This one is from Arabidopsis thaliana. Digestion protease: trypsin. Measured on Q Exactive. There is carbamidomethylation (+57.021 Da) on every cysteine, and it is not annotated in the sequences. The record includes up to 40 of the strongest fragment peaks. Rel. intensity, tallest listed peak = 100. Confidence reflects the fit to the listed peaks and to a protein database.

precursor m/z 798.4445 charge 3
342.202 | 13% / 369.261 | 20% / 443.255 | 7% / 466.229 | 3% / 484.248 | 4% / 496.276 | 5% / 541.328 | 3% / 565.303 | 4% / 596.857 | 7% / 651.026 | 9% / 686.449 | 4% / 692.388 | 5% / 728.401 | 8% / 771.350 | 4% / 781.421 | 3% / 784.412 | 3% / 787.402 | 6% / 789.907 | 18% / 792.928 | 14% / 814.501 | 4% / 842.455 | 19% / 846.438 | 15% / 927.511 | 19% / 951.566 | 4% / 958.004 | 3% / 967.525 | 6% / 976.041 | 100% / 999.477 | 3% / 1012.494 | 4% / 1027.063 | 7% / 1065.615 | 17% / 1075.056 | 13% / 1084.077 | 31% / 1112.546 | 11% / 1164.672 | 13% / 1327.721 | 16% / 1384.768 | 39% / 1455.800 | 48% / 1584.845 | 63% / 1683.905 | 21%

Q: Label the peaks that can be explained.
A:
ion	m/z
y18^2	976.041
y14	1584.845
y13	1455.800
y12	1384.768
y20^2	1084.077
y15	1683.905
y17^2	927.511
y15^2	842.455
y9	1065.615
y11	1327.721
y14^2	792.928
y10	1164.672
y20-H2O^2	1075.056
b3	342.202
y13^2	728.401
b4	443.255
y18-NH3^2	967.525
b7-H2O	692.388
internal PGLVE	496.276
y7	814.501
y6	686.449
y8	951.566
y14-NH3^2	784.412

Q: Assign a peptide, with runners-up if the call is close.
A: IIDTPGLVEAGYVNHQALELIK (0.99)

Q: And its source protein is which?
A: Translocase of chloroplast 33, chloroplastic (TOC33, O23680), residues 88 to 109; it is shared, with other genes numbering 1.

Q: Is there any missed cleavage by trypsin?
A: Missed cleavages: none.